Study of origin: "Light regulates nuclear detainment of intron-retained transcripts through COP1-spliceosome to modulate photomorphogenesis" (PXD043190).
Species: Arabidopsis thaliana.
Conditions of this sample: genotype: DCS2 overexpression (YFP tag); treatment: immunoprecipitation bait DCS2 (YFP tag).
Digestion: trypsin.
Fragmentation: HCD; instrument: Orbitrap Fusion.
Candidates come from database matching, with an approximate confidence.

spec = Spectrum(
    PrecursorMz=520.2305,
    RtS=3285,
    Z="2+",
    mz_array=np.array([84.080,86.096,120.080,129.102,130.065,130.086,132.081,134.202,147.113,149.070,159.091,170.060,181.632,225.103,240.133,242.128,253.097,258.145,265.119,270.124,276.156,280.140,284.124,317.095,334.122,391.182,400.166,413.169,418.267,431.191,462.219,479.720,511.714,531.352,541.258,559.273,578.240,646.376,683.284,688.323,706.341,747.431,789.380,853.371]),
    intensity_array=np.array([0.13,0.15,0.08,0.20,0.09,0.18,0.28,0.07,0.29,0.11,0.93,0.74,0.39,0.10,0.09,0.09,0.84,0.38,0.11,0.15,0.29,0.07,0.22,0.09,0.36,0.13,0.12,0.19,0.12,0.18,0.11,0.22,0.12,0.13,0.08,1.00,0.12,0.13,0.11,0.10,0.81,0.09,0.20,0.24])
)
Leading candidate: WM[Oxidation]FPADEK
Chance of being right: 99%
Lower-ranked matches: -
Modifications: oxidation on M2 | Chemical formula: C48H66N10O14S | Monoisotopic mass: 1038.4481 Da | Error: -1.6 ppm | Neutral mass: 1038.446 Da | Order not shown by the fragments: none
Matched peaks:
- y5, 559.273
- immonium W, 159.091
- y6, 706.341
- y2-H2O, 258.145
- b2, 334.122
- y2, 276.156
- y1, 147.113
- y7, 853.371
- internal-PAD, 284.124
- y7-CH4SO, 789.380
- y1-H2O, 129.102
- internal-PADE, 413.169
- y1-NH3, 130.086
- internal-FPAD, 431.191
- b2-CH4SO, 270.124
- y3, 391.182
- immonium K-NH3, 84.080
- p-NH3 2+, 511.714
- b4, 578.240
- y4, 462.219
- y5-H2O, 541.258
- immonium F, 120.080
- y5 2+, 280.140